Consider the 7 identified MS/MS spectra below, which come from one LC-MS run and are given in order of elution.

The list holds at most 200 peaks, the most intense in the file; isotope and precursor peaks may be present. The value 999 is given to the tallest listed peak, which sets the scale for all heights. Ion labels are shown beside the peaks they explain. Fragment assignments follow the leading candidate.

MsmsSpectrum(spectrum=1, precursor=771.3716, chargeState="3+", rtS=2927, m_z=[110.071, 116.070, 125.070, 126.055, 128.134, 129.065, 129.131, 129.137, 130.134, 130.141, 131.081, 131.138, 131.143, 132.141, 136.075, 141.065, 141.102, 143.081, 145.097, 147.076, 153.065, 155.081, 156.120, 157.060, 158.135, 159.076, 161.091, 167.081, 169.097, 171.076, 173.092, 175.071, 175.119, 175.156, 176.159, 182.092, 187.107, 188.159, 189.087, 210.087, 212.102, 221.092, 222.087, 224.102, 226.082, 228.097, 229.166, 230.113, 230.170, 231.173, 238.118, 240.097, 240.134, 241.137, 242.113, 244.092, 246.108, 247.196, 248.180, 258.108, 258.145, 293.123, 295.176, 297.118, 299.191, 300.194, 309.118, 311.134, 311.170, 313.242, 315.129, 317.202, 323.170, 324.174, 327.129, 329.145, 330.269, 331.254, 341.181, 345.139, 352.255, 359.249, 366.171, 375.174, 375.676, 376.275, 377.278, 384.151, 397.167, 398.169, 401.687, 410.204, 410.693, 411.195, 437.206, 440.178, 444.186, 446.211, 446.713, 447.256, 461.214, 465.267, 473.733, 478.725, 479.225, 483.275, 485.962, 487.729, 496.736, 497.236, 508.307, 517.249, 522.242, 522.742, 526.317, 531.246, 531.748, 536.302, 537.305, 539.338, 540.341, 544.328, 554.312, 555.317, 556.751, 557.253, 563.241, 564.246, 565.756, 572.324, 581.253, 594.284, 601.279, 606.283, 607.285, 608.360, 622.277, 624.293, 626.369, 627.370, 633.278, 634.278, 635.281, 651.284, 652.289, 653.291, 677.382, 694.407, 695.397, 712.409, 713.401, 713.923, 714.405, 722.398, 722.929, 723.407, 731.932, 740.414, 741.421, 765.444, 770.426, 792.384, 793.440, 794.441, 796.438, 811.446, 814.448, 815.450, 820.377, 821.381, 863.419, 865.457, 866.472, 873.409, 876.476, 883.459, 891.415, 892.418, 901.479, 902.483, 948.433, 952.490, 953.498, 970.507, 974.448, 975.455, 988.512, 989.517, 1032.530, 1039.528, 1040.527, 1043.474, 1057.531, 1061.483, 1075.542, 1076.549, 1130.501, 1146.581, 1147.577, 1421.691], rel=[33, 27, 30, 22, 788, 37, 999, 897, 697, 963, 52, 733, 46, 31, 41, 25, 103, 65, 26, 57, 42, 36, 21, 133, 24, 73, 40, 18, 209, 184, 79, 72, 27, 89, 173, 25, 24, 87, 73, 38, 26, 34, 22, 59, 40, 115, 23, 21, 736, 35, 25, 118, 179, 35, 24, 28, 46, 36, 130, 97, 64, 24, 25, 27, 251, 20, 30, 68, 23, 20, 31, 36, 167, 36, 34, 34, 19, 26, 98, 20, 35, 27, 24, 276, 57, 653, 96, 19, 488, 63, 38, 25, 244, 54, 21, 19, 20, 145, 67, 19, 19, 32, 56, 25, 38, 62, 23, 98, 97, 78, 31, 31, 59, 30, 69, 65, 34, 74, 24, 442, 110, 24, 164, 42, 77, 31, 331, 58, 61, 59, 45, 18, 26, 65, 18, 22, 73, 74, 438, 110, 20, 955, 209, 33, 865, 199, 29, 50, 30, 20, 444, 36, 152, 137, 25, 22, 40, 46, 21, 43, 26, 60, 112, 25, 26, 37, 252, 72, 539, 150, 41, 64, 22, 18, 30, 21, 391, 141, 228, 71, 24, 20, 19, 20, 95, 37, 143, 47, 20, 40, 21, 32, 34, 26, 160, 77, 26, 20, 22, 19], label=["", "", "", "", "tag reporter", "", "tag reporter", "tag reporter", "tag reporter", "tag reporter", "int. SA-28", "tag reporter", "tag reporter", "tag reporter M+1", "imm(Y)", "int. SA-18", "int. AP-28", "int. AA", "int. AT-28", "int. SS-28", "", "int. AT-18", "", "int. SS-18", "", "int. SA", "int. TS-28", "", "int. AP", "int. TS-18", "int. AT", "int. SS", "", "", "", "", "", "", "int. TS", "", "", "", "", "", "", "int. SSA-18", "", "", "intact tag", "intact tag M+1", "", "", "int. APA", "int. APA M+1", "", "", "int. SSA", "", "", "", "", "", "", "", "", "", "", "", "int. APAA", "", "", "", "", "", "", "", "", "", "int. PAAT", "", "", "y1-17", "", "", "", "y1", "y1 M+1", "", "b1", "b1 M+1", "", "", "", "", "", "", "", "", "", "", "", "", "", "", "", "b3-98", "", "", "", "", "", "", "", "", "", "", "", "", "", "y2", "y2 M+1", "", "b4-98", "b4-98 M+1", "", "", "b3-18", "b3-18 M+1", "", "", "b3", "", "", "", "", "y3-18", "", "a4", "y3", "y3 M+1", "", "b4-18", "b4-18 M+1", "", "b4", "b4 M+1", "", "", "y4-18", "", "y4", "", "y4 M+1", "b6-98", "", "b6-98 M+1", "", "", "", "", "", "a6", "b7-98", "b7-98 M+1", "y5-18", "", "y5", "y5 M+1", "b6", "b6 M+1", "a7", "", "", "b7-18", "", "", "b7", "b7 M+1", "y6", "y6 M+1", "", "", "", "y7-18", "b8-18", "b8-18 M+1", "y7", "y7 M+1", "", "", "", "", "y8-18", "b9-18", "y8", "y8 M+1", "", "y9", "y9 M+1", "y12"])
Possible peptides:
1. (tmt)-S(ph)PSAPAATSSASSSTSSYK(tmt) (very strong, 99%)
Calculated monoisotopic mass: 2311.0986 Da
Precursor error: -2.5 ppm
Explained intensity: 75%
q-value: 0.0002
Neutral mass: 2311.093 Da
Order taken from the database: P2-S3, P5-A6, T8-S10

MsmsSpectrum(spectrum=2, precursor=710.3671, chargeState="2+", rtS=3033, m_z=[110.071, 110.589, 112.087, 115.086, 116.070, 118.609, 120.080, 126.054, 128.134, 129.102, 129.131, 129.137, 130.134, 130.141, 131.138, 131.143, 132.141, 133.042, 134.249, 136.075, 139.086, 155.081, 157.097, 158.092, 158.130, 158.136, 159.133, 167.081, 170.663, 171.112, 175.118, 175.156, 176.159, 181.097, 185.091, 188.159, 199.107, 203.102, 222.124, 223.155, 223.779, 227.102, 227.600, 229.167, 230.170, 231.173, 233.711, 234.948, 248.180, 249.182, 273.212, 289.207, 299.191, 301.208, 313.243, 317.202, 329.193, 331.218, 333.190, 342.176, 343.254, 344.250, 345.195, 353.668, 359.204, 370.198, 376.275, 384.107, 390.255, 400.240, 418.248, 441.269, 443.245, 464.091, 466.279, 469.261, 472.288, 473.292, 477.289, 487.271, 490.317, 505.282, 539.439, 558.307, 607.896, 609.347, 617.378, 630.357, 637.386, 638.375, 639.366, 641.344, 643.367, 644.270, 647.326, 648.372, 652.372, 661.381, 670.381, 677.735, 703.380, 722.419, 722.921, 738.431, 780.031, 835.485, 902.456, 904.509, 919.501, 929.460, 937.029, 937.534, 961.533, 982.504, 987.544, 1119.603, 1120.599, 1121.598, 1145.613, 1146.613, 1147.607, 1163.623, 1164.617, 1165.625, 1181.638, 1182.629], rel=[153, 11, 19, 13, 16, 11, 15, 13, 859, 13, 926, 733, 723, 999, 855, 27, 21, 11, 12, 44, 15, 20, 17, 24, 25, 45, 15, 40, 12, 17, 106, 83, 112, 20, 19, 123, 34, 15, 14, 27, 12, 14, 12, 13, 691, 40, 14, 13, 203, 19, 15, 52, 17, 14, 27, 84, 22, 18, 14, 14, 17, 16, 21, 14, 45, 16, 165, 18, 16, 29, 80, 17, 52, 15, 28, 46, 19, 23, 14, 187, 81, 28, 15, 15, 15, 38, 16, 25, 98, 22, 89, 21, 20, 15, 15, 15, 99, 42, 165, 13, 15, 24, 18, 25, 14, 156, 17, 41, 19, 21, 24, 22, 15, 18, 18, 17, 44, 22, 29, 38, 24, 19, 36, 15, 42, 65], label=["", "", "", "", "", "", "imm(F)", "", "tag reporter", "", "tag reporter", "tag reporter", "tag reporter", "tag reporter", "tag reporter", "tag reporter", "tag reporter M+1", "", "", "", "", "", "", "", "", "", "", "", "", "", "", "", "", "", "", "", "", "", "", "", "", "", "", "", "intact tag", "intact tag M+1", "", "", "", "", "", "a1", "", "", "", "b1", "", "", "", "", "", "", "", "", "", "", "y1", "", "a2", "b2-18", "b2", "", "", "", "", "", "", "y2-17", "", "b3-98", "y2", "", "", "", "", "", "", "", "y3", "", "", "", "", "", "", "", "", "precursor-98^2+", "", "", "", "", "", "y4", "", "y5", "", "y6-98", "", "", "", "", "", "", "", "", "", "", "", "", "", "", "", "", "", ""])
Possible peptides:
1. (tmt)-STS(ph)PTFNK(tmt) (very strong, 98%)
Calculated monoisotopic mass: 1418.7212 Da
Precursor error: -1.1 ppm
Explained intensity: 69%
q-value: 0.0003
Neutral mass: 1418.720 Da
Order taken from the database: none

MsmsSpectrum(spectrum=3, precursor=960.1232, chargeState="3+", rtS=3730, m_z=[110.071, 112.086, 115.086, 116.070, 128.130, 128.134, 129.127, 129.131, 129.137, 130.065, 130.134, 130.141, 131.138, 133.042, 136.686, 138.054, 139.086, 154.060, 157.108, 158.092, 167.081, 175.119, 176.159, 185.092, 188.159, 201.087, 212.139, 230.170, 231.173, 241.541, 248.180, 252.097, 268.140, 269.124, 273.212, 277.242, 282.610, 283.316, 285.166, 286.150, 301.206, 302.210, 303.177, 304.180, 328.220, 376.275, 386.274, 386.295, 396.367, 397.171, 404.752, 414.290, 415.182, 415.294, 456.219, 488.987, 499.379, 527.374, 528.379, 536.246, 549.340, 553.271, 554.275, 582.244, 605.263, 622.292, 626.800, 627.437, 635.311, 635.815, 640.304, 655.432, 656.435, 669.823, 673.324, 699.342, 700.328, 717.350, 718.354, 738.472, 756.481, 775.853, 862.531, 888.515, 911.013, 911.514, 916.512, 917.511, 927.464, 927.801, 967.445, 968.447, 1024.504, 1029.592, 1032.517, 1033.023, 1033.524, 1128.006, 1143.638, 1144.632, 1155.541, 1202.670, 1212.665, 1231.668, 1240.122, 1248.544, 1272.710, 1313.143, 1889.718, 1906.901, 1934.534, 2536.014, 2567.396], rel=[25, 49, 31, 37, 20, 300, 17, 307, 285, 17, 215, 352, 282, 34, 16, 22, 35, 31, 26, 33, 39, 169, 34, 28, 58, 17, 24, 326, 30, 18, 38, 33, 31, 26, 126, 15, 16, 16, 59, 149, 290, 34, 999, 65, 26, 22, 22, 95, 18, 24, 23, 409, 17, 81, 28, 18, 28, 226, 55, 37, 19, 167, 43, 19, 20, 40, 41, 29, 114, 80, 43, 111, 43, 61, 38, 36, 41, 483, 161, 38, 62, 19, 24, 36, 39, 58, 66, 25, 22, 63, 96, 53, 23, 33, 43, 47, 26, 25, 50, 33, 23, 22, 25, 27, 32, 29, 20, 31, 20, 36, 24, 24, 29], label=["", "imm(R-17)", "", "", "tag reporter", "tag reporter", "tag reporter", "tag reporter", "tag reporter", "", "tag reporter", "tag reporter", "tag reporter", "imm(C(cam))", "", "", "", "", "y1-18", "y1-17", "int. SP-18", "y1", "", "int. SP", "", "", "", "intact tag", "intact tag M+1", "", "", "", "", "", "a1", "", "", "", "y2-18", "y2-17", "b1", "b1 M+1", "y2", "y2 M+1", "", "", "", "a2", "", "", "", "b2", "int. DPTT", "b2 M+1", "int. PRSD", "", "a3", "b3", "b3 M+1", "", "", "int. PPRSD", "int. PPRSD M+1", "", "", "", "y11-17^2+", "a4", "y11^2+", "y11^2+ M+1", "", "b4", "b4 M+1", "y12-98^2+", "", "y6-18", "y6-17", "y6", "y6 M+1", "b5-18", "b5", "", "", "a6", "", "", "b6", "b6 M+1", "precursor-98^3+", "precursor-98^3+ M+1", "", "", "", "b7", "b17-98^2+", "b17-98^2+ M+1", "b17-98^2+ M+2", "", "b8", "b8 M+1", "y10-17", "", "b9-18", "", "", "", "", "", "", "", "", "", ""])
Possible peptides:
1. (tmt)-ALIQTC(cam)LNSPDS(ph)PPRSDPTTDQR (very strong, 98%)
Calculated monoisotopic mass: 2877.3531 Da
Precursor error: -1.8 ppm
Explained intensity: 82%
Neutral mass: 2877.348 Da
Order taken from the database: S9-S12, P13-D17, P18-D21

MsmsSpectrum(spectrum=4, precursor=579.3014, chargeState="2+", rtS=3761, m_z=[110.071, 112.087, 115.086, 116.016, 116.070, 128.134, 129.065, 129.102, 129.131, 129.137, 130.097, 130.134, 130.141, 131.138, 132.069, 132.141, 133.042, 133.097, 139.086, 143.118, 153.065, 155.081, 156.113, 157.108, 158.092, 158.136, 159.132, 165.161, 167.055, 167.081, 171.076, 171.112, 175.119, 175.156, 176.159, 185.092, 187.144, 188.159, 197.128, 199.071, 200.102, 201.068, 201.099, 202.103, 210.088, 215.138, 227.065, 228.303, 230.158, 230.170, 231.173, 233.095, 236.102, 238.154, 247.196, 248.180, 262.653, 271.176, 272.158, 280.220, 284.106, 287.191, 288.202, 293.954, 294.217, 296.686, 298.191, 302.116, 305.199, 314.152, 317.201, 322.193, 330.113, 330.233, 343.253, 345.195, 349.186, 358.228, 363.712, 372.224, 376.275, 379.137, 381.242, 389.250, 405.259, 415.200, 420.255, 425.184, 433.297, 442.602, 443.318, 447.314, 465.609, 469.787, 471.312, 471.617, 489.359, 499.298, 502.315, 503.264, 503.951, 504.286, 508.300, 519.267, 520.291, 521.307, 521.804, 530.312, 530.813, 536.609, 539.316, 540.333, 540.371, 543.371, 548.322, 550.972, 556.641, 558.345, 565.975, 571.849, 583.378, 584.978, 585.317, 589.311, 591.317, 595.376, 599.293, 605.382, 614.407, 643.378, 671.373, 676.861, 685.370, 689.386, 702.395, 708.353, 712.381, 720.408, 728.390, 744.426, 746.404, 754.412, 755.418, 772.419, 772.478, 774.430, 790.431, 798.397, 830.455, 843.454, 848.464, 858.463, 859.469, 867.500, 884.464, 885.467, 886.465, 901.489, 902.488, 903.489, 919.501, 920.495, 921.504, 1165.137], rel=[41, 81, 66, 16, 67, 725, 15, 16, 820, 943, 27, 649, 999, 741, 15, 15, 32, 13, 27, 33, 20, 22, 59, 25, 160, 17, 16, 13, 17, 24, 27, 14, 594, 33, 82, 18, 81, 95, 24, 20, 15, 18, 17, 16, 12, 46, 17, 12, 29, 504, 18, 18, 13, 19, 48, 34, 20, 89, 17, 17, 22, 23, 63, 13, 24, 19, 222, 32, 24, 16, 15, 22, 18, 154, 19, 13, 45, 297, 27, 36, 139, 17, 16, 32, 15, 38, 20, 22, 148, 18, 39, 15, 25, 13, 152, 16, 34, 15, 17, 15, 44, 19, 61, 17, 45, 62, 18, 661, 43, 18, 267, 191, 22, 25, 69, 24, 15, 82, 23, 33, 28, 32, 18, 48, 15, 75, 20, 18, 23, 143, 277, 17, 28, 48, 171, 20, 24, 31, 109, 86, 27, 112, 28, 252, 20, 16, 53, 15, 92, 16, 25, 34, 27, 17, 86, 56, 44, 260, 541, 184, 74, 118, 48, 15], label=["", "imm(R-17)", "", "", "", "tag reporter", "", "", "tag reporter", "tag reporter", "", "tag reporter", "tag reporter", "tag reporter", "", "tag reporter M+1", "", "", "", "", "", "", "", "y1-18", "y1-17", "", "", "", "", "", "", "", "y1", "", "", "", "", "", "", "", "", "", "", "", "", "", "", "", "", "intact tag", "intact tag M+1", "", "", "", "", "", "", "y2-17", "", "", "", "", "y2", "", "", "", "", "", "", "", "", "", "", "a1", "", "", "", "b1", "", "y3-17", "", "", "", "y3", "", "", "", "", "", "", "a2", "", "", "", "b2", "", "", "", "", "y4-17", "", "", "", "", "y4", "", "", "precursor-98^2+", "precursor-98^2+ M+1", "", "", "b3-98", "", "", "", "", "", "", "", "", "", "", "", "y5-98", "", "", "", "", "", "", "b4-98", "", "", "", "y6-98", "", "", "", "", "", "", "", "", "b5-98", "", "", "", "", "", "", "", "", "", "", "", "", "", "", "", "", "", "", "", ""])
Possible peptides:
1. (tmt)-QLS(ph)MTLR (very strong, 99%)
Calculated monoisotopic mass: 1156.5878 Da
Precursor error: +0.4 ppm
Explained intensity: 60%
Neutral mass: 1156.588 Da
Order taken from the database: none

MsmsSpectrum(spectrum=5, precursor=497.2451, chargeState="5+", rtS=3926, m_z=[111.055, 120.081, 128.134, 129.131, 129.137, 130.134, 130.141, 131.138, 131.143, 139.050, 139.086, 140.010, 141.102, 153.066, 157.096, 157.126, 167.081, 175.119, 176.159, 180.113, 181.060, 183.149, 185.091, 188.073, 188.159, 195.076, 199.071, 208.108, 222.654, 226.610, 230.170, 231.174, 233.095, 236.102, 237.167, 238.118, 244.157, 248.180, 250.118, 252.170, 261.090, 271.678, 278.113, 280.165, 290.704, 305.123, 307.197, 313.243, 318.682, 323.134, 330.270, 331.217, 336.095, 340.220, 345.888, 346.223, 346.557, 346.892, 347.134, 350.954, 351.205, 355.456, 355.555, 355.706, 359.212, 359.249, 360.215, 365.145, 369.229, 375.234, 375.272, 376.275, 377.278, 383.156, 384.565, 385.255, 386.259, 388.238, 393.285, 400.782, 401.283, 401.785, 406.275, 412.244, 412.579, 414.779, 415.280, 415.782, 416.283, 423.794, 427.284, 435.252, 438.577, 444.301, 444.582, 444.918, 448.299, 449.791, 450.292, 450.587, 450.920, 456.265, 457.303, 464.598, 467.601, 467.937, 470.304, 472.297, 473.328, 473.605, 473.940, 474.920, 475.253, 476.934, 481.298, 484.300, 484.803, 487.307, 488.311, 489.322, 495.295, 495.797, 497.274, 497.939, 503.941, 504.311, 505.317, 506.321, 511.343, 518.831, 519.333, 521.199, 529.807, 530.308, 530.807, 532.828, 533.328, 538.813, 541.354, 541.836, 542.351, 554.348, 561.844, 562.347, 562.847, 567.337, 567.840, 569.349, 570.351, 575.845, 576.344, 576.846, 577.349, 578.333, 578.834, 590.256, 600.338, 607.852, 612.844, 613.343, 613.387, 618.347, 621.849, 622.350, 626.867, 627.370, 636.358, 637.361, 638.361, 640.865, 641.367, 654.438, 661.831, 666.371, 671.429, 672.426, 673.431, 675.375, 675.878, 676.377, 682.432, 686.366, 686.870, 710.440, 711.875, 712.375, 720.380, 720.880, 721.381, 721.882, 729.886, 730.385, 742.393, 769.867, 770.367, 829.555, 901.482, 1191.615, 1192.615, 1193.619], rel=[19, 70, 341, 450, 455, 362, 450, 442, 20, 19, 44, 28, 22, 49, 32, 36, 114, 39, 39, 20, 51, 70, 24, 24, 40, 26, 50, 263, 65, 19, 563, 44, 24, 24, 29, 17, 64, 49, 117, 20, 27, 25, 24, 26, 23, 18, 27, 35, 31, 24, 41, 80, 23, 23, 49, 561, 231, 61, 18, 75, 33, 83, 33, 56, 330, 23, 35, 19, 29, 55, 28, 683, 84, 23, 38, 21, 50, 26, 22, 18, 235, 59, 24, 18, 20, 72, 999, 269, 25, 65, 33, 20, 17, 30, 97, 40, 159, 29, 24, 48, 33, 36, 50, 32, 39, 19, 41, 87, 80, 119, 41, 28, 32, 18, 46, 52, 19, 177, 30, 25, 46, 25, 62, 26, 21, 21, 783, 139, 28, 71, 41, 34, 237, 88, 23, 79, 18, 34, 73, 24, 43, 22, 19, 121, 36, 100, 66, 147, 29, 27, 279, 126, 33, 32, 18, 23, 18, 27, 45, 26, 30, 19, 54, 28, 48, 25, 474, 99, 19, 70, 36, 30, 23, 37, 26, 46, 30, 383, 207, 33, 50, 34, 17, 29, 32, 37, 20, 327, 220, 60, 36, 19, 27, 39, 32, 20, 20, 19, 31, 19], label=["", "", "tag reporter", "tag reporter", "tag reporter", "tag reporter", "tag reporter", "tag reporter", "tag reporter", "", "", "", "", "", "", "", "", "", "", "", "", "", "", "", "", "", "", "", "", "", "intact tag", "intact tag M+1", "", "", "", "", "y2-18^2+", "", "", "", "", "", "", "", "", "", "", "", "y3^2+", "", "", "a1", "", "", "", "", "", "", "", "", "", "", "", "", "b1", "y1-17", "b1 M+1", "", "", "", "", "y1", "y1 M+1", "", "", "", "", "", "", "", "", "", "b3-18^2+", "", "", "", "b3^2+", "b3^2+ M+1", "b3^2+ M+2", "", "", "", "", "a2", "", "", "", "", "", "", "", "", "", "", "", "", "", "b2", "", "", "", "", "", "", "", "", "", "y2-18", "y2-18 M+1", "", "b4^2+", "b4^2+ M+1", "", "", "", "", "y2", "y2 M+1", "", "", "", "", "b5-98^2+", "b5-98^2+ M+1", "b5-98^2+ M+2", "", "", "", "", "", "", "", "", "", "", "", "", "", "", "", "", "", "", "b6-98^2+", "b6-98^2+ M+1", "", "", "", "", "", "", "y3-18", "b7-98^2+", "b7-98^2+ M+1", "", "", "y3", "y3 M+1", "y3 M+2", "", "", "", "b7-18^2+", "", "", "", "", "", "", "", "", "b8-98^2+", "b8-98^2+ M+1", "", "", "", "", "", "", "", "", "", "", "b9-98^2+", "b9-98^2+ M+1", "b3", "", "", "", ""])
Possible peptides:
1. (tmt)-EIK(tmt)C(cam)S(ph)PSES(ph)PLMEK(tmt) (strong, 95%)
Calculated monoisotopic mass: 2481.1906 Da
Precursor error: -0.6 ppm
Explained intensity: 49%
Neutral mass: 2481.189 Da
Order taken from the database: S5-L11

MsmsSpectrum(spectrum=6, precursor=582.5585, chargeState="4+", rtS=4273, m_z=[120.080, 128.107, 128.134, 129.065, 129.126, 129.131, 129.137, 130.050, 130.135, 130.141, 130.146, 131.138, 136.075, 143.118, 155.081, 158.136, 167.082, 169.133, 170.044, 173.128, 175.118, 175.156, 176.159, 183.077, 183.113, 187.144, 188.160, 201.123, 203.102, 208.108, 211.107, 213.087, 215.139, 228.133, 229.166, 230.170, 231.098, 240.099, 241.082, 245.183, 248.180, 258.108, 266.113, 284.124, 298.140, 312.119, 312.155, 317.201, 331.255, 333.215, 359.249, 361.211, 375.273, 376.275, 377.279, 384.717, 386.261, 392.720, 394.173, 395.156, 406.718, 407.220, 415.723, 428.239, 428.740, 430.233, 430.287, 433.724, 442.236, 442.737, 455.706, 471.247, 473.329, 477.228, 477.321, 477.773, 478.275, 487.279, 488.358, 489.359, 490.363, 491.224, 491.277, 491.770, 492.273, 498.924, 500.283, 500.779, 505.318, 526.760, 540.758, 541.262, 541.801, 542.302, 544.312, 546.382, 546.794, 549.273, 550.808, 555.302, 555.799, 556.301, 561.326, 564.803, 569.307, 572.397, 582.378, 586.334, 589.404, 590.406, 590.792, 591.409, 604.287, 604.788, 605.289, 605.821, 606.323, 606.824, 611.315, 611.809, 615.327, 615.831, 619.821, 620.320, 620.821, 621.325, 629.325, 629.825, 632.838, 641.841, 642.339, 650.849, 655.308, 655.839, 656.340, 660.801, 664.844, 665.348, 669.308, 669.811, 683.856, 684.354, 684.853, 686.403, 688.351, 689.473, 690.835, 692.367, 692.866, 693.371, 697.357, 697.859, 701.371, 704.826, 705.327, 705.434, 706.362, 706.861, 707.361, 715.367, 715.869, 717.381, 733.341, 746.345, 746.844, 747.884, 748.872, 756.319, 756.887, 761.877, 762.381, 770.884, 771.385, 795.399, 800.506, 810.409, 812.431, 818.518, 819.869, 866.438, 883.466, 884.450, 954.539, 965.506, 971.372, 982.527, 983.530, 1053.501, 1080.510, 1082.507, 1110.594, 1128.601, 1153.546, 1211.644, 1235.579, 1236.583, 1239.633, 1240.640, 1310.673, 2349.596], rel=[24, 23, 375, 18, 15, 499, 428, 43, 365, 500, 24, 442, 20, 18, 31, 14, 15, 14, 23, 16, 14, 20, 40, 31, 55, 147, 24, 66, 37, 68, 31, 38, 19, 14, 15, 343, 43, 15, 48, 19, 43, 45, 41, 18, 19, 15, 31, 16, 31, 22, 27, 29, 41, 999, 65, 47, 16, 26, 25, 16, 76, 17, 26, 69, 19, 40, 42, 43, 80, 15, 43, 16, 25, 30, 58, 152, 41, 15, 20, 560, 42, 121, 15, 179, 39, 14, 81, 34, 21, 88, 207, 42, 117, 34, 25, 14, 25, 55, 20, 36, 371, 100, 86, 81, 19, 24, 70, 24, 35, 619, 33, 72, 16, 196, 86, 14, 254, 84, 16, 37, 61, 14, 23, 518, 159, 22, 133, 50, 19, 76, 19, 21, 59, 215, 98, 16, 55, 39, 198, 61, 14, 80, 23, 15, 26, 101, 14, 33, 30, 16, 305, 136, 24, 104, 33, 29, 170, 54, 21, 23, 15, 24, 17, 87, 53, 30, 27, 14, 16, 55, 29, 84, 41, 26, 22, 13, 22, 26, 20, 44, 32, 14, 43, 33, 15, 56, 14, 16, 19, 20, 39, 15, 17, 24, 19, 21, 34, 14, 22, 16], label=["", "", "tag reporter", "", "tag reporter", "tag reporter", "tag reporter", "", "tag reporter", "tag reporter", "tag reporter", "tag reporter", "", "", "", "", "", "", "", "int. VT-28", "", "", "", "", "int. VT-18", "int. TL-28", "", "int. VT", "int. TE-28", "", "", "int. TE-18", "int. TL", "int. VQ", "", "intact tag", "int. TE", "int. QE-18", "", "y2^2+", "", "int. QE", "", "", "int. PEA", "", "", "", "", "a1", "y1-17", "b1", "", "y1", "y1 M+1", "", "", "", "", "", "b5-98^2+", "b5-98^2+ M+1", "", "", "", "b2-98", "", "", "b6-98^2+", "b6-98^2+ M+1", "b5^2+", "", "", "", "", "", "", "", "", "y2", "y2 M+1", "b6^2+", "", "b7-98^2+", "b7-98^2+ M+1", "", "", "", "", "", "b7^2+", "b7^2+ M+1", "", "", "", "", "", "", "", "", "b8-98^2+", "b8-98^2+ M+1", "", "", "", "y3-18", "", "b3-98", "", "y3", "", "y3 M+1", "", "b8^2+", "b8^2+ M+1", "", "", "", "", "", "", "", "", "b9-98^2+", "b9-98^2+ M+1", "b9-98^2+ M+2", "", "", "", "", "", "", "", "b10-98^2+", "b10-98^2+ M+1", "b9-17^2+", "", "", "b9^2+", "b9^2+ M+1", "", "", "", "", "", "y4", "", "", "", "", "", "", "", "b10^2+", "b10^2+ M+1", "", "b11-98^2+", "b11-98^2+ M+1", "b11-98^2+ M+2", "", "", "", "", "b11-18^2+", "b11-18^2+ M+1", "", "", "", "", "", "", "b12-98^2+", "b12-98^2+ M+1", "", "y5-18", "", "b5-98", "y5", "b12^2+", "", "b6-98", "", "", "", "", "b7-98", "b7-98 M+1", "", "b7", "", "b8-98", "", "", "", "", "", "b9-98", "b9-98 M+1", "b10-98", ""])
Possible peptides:
1. (tmt)-MS(ph)RPEAVQEATEVTLK(tmt) (very strong, 99%)
Calculated monoisotopic mass: 2326.2009 Da
Precursor error: +1.7 ppm
Explained intensity: 68%
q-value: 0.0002
Neutral mass: 2326.205 Da
Order taken from the database: S2-E5

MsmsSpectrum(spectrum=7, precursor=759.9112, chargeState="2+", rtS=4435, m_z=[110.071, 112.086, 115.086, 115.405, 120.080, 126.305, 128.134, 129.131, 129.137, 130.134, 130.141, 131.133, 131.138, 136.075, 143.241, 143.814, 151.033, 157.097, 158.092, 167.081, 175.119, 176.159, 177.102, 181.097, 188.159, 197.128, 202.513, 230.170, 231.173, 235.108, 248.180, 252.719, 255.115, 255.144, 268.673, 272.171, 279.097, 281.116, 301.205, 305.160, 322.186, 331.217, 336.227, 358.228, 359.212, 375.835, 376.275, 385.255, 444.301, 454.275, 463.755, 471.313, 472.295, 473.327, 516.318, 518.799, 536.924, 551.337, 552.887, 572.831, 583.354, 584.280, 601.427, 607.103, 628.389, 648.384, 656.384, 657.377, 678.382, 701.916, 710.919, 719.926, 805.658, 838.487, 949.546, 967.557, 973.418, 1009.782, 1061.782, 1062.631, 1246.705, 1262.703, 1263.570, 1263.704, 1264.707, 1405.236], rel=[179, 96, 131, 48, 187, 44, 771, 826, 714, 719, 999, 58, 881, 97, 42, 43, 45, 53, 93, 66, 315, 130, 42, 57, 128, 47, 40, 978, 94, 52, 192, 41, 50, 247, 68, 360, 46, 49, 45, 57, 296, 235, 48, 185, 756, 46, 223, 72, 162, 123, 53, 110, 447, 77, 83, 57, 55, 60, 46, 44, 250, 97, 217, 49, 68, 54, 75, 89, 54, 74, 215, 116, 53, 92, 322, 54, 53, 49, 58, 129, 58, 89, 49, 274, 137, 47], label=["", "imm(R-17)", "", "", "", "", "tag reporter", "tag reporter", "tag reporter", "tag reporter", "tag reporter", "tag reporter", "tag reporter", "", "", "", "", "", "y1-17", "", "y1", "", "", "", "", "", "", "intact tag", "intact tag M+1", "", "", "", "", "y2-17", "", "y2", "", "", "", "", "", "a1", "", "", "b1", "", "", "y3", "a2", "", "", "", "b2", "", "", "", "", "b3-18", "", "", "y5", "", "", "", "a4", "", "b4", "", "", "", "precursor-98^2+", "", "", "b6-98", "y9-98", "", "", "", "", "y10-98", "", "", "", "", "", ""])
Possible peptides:
1. (tmt)-EIPSLS(ph)PTIPR (very strong, 98%)
Calculated monoisotopic mass: 1517.8058 Da
Precursor error: +1.4 ppm
Explained intensity: 66%
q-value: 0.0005
Neutral mass: 1517.808 Da
Order taken from the database: P3-S4, L5-S6, P7-T8

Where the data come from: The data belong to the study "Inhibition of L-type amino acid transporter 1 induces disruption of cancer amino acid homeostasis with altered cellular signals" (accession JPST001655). In terms of species, the sample is from Homo sapiens. Sample details: material: biliary tract cancer cells; strain: KKU-100; time: 30 min; extract: Fe(III)-IMAC phosphopeptide enrichment. Cleaved with trypsin. The instrument used was Q Exactive.